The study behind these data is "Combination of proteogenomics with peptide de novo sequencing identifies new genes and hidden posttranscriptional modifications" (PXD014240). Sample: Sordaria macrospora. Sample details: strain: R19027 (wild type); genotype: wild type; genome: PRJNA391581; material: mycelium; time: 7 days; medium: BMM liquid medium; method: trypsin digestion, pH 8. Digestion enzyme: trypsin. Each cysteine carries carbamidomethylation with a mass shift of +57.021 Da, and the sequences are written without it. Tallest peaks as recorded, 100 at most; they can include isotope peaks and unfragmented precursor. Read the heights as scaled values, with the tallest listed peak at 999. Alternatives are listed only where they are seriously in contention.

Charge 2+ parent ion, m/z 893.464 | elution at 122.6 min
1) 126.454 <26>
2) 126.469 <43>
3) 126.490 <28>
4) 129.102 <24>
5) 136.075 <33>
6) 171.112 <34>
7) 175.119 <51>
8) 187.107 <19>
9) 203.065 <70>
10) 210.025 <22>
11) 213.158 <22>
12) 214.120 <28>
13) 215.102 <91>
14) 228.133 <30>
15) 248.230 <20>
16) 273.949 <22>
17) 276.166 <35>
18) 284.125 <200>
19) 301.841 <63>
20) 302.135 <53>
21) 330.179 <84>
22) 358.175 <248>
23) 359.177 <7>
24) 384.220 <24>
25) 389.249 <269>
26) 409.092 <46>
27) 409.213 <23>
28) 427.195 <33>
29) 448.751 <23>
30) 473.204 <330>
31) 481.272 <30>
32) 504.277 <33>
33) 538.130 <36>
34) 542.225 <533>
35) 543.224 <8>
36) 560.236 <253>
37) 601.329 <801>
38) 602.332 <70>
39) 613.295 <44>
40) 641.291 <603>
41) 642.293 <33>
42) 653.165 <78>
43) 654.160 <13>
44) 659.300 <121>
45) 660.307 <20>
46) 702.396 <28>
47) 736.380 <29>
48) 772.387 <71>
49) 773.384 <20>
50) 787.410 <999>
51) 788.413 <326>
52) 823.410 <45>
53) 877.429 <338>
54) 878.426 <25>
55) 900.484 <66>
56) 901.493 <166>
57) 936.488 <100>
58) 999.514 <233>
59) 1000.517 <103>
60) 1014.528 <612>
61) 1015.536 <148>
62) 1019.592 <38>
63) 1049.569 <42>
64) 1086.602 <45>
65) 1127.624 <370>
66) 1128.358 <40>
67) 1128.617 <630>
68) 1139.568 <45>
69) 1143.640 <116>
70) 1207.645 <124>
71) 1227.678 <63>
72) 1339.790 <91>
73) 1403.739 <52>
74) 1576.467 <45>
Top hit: (pyro)-QFVDSVINIWPDLTR
Reliability: almost certain, 99%
Molecular formula: C83H124N20O24 | Theoretical neutral mass: 1784.9097 Da | Share of listed intensity explained: 72% | From protein: Trehalase (SMACR_00220, A0A8S9A3Y8) | Residues: 128-142 | Protein's organism: Sordaria macrospora | Measured neutral mass: 1784.913 Da | Residues whose order the peaks leave open: Q1-V3
Interpreted peaks: y1 175.119, internal-SV 187.107, internal-DS 203.065, internal-VI 213.158, internal-VD 215.102, internal-IN 228.133, y2 276.166, internal-VDS-H2O 284.125, internal-VDS 302.135, a3 330.179, b3 358.175, b3+i 359.177, y3 389.249, b4 473.204, y4 504.277, b5-H2O 542.225, b5-H2O+i 543.224, b5 560.236, y5 601.329, y5+i 602.332, b6-H2O 641.291, b6-H2O+i 642.293, b6 659.300, b6+i 660.307, b7 772.387, b7+i 773.384, y6 787.410, y6+i 788.413, y7 900.484, b9 999.514, b9+i 1000.517, y8 1014.528, y8+i 1015.536, y9 1127.624